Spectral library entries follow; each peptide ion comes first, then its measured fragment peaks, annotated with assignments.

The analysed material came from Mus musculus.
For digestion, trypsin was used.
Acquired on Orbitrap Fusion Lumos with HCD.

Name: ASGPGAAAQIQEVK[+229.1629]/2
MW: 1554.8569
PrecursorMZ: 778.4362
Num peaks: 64
155.081 15 GP internal
172.108 17 AQ-CO internal
178.201 11
200.103 9 AQ internal
212.103 8 GPG internal
224.103 4
226.118 20 PGA internal
229.129 8
230.170 27 cleaved tag
242.150 4 QI internal
243.145 4
255.145 12
269.161 7
271.140 9 AAQ internal
281.125 19
283.140 13 GPGA internal
297.156 21 PGAA internal
299.135 5 SGPG internal
309.156 7
325.151 12
326.182 7
340.198 6
342.177 6 a5
352.162 34 b5-H2O
354.177 10
368.193 11 PGAAA internal
370.172 10 b5
371.193 4 IQE internal
376.276 76 y1
378.177 5
395.204 7
396.188 14
413.214 5 a6
423.199 35 b6-H2O
425.214 7
441.209 12 b6
449.214 4
466.241 5
467.225 8
475.344 60 y2
476.225 5
494.236 19 b7-H2O
496.251 9 PGAAAQ internal
512.246 10 b7
565.273 10 b8-H2O
583.283 4 b8
586.377 7 y3-H2O
604.387 52 y3
693.331 6 b9-H2O
714.435 15 y4-H2O
715.419 29 y4-NH3
732.445 100 y4
746.379 12
845.529 86 y5
955.576 9 y6-H2O
956.561 26 y6-NH3
973.587 52 y6
1009.588 6
1027.598 5 y7-NH3
1044.625 78 y7
1098.635 6 y8-NH3
1115.661 60 y8
1186.699 13 y9
1243.720 11 y10
How sure: 99%

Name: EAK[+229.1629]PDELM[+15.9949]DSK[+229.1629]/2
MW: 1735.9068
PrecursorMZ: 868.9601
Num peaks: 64
173.150 2
178.201 8
230.170 40 cleaved tag
273.213 2
301.244 5
313.243 2
330.270 2
342.130 2 PDE internal
376.276 6 y1
457.297 5
463.308 42 y2
530.350 10 a3
532.328 2
540.335 3 b3-H2O
558.345 32 b3
578.335 8 y3
635.355 2
661.372 10 y4-CH4SO
736.923 9 y9-CH4SO(2+)
752.413 4 b5-H2O
765.912 4
768.921 3 y9(2+)
770.424 26 b5
772.441 8
774.456 7 y5-CH4SO
792.916 2
793.943 4
800.950 2
801.922 8
827.956 23
836.961 100 precursor-CH4SO(2+)
859.956 4 precursor-H2O(2+)
861.448 3
871.471 4 a6
881.457 3 b6-H2O
885.487 5
899.467 10 b6
903.498 14 y6-CH4SO
967.493 3 y6
984.555 7 a7
1010.532 2
1012.550 6 b7
1018.525 2 y7-CH4SO
1095.586 3 b8-CH4SO
1097.569 3
1115.577 40 y8-CH4SO
1156.607 2
1161.561 2 y8-H2O
1179.573 5 y8
1192.603 5
1210.614 15 b9-CH4SO
1297.650 3 b10-CH4SO
1315.661 3
1425.742 3
1443.752 5
1496.775 2
1497.773 9
1499.788 4
1500.780 6
1514.786 9
1515.786 20
1517.797 8
1518.793 11
1579.790 2
How sure: 99%

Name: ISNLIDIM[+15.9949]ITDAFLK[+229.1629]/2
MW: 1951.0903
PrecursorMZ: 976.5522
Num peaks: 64
120.081 32 immonium F
136.076 24
159.092 9
169.134 9
178.203 51
183.113 11 b2-H2O
197.128 7
200.139 17 NL-CO internal
201.124 12 b2
202.082 15 SN internal
226.119 8
228.134 15 NL internal
229.119 7 ID internal
230.170 67 cleaved tag
233.165 16 FL-CO internal
261.127 8 IM[+15.9949] internal
261.160 22 FL internal
283.144 9
287.171 7 a3
297.156 20 b3-H2O
315.166 74 b3
315.259 11
328.151 9
333.692 7
341.218 8 NLI internal
342.203 12 LID internal
343.254 24
376.154 12 DIM[+15.9949] internal
376.276 100 y1
383.229 17
400.256 27 a4
428.250 25 b4
489.360 40 y2
490.323 32
491.247 9
497.272 6
504.771 8
505.318 7
525.269 6
526.251 8
529.318 9
543.277 7
636.429 29 y3
672.464 11
700.459 23
707.466 61 y4
787.492 12
822.493 37 y5
923.540 68 y6
932.477 7
1031.562 17
1036.624 39 y7
1092.635 7
1100.582 12
1119.661 50 y8-CH4SO
1181.567 8
1183.656 10 y8
1191.593 9
1232.744 25 y9-CH4SO
1296.742 6 y9
1347.773 50 y10-CH4SO
1411.769 12 y10
1460.860 11 y11-CH4SO
1465.822 7
How sure: 99%

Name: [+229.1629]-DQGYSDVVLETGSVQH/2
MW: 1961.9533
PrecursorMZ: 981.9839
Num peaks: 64
156.077 48 y1
178.200 9
213.160 2 VL internal
220.119 4
221.103 9
228.098 3 TGS-H2O internal
230.170 10 cleaved tag
243.134 4 LE internal
246.109 3 TGS internal
248.114 12
249.098 23
266.125 14 y2-H2O
267.109 30 y2-NH3
273.213 3
284.136 7 y2
339.131 3
345.197 14 b1
347.174 4
376.276 2
383.204 3 y3
439.198 3
445.261 4 a2
448.204 3
470.236 4 y4
473.256 9 b2
497.738 7
498.239 7
527.257 4 y5
530.277 14 b3
547.272 5
628.305 5 y6
665.345 8 a4
693.340 17 b4
700.370 3
752.378 2 a5
780.373 8 b5
823.417 2
824.417 2
877.388 4 b6-H2O
895.399 100 b6
966.472 5 a7
967.475 6 a7 isotope
977.452 3
994.467 64 b7
1065.539 6 a8
1066.542 7 a8 isotope
1076.526 3
1093.535 55 b8
1094.538 66 b8 isotope
1178.622 3 a9
1206.620 17 b9
1207.621 25 b9 isotope
1308.666 3
1335.662 10 b10
1336.663 20
1437.712 7
1476.722 3
1494.735 4
1553.768 5
1563.753 9
1580.759 3 b13
1581.765 8
1652.838 2
1808.888 3
How sure: 99%

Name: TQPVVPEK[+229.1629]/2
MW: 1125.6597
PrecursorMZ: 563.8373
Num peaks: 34
169.097 2
169.133 17 PV-CO internal
175.119 2
178.203 3
195.076 5
197.128 31 PV internal
212.103 1 b2-H2O
230.113 13 b2
230.170 5 cleaved tag
296.197 9 PVV internal
301.689 8
326.171 3 VPE internal
351.223 2 y4(2+)
376.276 16 y1
392.271 1
426.235 1 b4
439.230 2
505.318 6 y2
584.361 2 y3-H2O
602.371 100 y3
658.372 1
667.341 1
701.439 19 y4
729.410 1
730.412 2
738.378 1
739.381 2
740.383 2
800.508 3 y5
835.430 3
836.433 3
837.436 6
848.438 1
897.560 16 y6
How sure: 99%